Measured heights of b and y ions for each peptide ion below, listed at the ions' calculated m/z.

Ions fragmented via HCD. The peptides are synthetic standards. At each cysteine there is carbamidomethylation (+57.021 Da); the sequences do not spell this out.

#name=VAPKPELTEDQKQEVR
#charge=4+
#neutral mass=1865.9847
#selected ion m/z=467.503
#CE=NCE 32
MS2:
171.113  260 b2 / 175.119  150 y1 / 274.187  100 y2 / 330.195  30 y5++ / 394.225  60 y6++ / 403.230  90 y3 / 451.738  50 y7++ / 491.251  110 y12+++ / 516.259  40 y8++ / 531.289  200 y4
533.949  80 y13+++ / 566.300  80 y14+++ / 566.783  120 y9++ / 589.979  60 y15+++ / 622.356  20 b6 / 623.325  170 y10++ / 659.383  50 y5 / 687.847  80 y11++ / 736.373  999 y12++ / 787.442  70 y6
800.420  60 y13++ / 902.469  80 y7 / 1031.512  60 y8 / 1132.559  90 y9 / 1245.643  40 y10

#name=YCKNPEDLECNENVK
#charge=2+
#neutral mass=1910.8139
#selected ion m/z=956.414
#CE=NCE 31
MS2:
147.113  95 y1 / 246.181  24 y2 / 324.101  761 b2 / 360.224  119 y3 / 452.196  214 b3 / 489.267  95 y4 / 566.239  999 b4 / 603.310  71 y5 / 673.798  24 y11++ / 763.340  190 y6
792.334  48 b6 / 794.867  119 y13++ / 892.383  143 y7 / 907.361  95 b7 / 1005.467  214 y8 / 1120.494  95 y9 / 1249.536  24 y10 / 1346.589  642 y11 / 1460.632  166 y12

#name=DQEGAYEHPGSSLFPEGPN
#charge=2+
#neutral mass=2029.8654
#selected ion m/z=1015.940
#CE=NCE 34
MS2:
133.061  130 y1 / 230.114  869 y2 / 244.093  120 b2 / 287.135  829 y3 / 373.135  40 b3 / 416.178  60 y4 / 430.157  50 b4 / 501.194  60 b5 / 513.230  999 y5 / 660.299  110 y6
664.257  30 b6 / 793.300  40 b7 / 930.359  220 b8 / 1027.412  10 b9 / 1084.433  10 b10 / 1101.521  20 y11 / 1171.465  10 b11 / 1258.497  30 b12 / 1371.581  40 b13 / 1518.650  50 b14

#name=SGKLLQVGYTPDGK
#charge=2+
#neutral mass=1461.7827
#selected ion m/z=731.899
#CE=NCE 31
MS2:
145.061  20 b2 / 147.113  50 y1 / 204.134  440 y2 / 273.156  310 b3 / 319.161  70 y3 / 386.240  739 b4 / 416.214  999 y4 / 499.324  380 b5 / 517.262  310 y5 / 627.382  150 b6
659.872  100 y12++ / 680.325  70 y6 / 688.383  40 y13++ / 726.451  200 b7 / 737.346  559 y7 / 836.415  360 y8 / 964.473  240 y9 / 1047.583  100 b10 / 1077.557  360 y10 / 1190.642  160 y11
1259.663  60 b12

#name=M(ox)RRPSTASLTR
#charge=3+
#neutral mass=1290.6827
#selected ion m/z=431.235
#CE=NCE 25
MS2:
175.119  767 y1 / 195.129  10 y3++ / 230.626  646 b3++ / 238.645  61 y4++ / 274.164  71 y5++ / 276.167  151 y2 / 322.668  61 b5++ / 368.203  40 y7++ / 373.192  91 b6++ / 389.251  212 y3
408.711  61 b7++ / 416.730  212 y8++ / 452.227  141 b8++ / 460.245  101 b3 / 476.283  807 y4 / 494.780  323 y9++ / 508.769  596 b9++ / 547.320  535 y5 / 559.293  999 b10++ / 648.367  202 y6
735.400  61 y7 / 832.452  252 y8

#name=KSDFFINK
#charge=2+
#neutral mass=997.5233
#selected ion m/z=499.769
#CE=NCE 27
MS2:
147.113  230 y1 / 216.134  60 b2 / 261.156  440 y2 / 313.153  20 b5++ / 331.161  100 b3 / 374.240  120 y3 / 478.230  50 b4 / 521.308  100 y4 / 625.298  180 b5 / 668.377  180 y5
738.382  260 b6 / 783.404  260 y6 / 852.425  160 b7 / 870.436  999 y7

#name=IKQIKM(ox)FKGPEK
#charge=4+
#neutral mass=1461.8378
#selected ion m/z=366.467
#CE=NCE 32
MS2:
147.113  390 y1 / 187.108  160 y3++ / 215.618  50 y4++ / 242.186  180 b2 / 276.155  70 y2 / 370.245  290 b3 / 373.208  270 y3 / 426.718  60 y7++ / 430.230  999 y4 / 450.592  110 y11+++
490.765  100 y8++ / 547.307  70 y9++ / 558.325  260 y5 / 611.337  60 y10++ / 705.393  230 y6 / 852.428  90 y7 / 980.523  50 y8

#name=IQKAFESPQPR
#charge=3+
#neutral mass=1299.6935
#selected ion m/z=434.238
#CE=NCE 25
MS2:
175.119  30 y1 / 242.150  120 b2 / 249.145  619 y4++ / 272.172  310 y2 / 292.661  140 y5++ / 294.679  10 b5++ / 359.200  50 b6++ / 370.245  10 b3 / 400.230  140 y3 / 402.716  100 b7++
441.282  30 b4 / 451.243  20 b8++ / 497.283  999 y4 / 530.283  410 y9++ / 584.315  400 y5 / 588.350  30 b5 / 594.312  320 y10++ / 713.358  110 y6 / 717.393  50 b6 / 804.425  70 b7
860.426  60 y7 / 931.463  110 y8

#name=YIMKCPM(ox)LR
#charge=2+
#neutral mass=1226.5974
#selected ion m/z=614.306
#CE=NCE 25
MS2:
175.119  90 y1 / 277.155  589 b2 / 408.195  90 b3 / 410.712  200 y6++ / 476.232  999 y7++ / 532.291  340 y4 / 532.774  290 y8++ / 536.290  70 b4 / 692.322  679 y5 / 696.321  130 b5
820.417  370 y6 / 951.457  689 y7 / 1053.493  30 b8